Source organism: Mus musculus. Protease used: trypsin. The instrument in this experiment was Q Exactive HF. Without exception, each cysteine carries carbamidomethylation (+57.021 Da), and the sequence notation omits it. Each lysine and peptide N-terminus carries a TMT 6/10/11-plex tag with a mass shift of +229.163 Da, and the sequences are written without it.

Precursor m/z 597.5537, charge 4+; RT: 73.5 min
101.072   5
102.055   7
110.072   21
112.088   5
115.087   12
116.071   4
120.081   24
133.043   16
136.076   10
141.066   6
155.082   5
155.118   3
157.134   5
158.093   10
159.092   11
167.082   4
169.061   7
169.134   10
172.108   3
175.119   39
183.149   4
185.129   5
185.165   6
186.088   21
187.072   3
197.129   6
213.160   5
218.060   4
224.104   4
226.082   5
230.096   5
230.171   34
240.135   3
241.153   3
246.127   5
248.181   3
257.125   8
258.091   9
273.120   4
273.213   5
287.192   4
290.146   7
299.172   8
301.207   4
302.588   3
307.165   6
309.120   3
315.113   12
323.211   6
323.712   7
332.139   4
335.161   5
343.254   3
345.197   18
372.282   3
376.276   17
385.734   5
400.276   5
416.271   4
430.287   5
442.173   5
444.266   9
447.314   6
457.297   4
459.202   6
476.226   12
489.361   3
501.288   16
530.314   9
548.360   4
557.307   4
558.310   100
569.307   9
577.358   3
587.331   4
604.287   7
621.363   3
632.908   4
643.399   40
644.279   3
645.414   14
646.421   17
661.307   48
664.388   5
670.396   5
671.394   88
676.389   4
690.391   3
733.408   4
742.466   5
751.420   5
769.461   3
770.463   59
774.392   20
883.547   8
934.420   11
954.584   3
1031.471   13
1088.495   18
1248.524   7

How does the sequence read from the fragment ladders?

At charge 4+, a precursor m/z of 597.5537 gives a neutral mass of 2386.186 Da.

y series | from C-terminus | start H2O + H+ (19.018):
y1 175.119: +156.101 = R
y2 290.146: +115.027 = D
y3 476.226: +186.080 = W
y4 604.287: +128.061 = Q
y5 661.307: +57.020 = G
y6 774.392: +113.085 = L/I
y7 934.420: +160.028 = C(+57.02)
y8 1031.471: +97.051 = P
y9 1088.495: +57.024 = G
y10 1248.524: +160.029 = C(+57.02)
Gap from the last y ion to MH+: 1138.67 = an unassigned stretch

With a proton (1.007) as the starting point, the b ladder from the N-terminus reads:
b1 345.197: +344.190 = D with the terminal +229.16
b2 444.266: +99.069 = V
b3 501.288: +57.022 = G
b4 558.310: +57.022 = G
b5 671.394: +113.084 = L/I
b6 770.463: +99.069 = V
b7 883.547: +113.084 = L/I
b8 954.584: +71.037 = A

Given the precursor mass, the b ion at 954.584 and the y ion at 1248.524 break bonds that are 185.09 apart: a gap that fits A + N, or G + Q (order open)

Result: DVGGLVLA[185.09 Da]CGPCLGQWDR, incomplete where a mass is shown. I and L are not distinguished.

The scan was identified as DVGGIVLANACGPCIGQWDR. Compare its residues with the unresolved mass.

NA weighs 185.080, for the gap of 185.09.
The peptide's calculated mass is 2386.172 Da.

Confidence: 99%
Explained peaks:
- 175.12: y(1) +R
- 290.15: y(2) +D
- 476.23: y(3) +W
- 604.29: y(4) +Q
- 661.31: y(5) +G
- 774.39: y(6) +I
- 934.42: y(7) +C
- 1031.47: y(8) +P
- 1088.50: y(9) +G
- 1248.52: y(10) +C
- 345.20: b(1) +D
- 444.27: b(2) +V
- 501.29: b(3) +G
- 558.31: b(4) +G
- 671.39: b(5) +I
- 770.46: b(6) +V
- 883.55: b(7) +L
- 954.58: b(8) +A
- 158.09: y(1)-NH3
- 273.12: y(2)-NH3
- 459.20: y(3)-NH3
- 644.28: y(5)-NH3
- 416.27: a(2)
- 530.31: a(4)
- 643.40: a(5)
- 742.47: a(6)
- 155.08: int. GP
- 157.13: int. LA-CO
- 185.13: int. LA
- 185.17: int. IV-CO
- 186.09: int. AN
- 213.16: int. IV
- 218.06: int. CG
- 230.10: int. PC-CO
- 257.13: int. ANA
- 258.09: int. PC
- 299.17: int. LAN
- 315.11: int. CGP
- 101.07: imm. Q
- 112.09: imm. R-NH3
- 133.04: imm. C(cam)
- 159.09: imm. W
- 230.17: cleaved tag